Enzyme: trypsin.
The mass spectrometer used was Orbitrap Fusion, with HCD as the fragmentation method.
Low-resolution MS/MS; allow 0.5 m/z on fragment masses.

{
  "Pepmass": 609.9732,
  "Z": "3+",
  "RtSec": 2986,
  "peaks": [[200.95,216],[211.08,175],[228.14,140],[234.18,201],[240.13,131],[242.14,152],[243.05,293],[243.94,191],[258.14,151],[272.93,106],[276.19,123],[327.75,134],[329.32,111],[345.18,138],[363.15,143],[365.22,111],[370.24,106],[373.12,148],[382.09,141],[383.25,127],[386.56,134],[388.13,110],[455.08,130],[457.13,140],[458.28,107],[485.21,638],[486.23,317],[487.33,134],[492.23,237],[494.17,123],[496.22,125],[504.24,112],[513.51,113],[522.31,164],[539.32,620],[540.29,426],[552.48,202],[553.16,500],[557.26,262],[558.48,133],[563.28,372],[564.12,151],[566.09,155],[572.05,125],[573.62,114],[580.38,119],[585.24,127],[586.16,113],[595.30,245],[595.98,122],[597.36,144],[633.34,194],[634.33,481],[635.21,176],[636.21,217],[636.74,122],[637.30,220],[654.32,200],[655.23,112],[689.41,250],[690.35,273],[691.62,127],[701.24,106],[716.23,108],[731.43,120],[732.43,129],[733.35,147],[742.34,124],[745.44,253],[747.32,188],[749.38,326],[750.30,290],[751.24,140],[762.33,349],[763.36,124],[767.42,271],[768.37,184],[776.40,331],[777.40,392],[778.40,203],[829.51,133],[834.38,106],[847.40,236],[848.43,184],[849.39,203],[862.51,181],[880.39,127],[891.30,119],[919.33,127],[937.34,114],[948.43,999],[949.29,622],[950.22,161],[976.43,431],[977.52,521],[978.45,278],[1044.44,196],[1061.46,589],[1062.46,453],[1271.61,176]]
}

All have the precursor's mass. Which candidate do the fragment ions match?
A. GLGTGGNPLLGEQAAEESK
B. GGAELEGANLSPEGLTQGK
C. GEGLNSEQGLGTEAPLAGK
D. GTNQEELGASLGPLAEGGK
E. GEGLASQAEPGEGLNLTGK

A, sequence GLGTGGNPLLGEQAAEESK. Count of matched b and y ions: 22 for A, 8 for B, 6 for C, 4 for D and 2 for E.

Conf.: confident, 99%
Fragment assignments:
228.14	b3
234.18	y2
345.18	y3-H2O
363.15	y3
492.23	y4
539.32	b7-H2O
557.26	b7
563.28	y5
564.12	y5 isotope
633.34	b14++
634.33	y6
635.21	y6 isotope
637.30	b8-NH3
654.32	b8
655.23	b8 isotope
733.35	b16++
749.38	b9-H2O
762.33	y7
763.36	y7 isotope
767.42	b9
829.51	y17++
862.51	b10-H2O
891.30	y8
948.43	y9
949.29	y9 isotope
1061.46	y10
1062.46	y10 isotope
1271.61	y12